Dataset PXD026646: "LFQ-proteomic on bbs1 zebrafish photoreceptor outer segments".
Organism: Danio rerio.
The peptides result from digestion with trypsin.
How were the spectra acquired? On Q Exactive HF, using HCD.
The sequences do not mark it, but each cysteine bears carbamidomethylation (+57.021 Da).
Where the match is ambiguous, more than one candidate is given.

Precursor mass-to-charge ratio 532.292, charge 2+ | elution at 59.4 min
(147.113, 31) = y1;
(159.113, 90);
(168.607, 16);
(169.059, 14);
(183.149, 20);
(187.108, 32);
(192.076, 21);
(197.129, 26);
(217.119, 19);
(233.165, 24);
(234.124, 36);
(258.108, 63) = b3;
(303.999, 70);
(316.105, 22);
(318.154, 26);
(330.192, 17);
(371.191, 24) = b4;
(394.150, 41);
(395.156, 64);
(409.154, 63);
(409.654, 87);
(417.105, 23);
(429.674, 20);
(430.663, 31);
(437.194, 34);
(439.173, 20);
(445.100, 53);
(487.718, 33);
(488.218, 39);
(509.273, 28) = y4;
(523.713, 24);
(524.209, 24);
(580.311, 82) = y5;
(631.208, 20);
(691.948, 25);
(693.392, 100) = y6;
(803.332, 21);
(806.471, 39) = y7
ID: GAEILANTFK
Certainty: 0.99
Not ruled out: none found
PTMs: none
Calculated mass: 1062.5710 Da
Cleavages seen: 5 of 9
Species: Danio rerio
Precursor neutral mass: 1062.569 Da
Order not fixed by the main ion series: G1-E3, N7-F9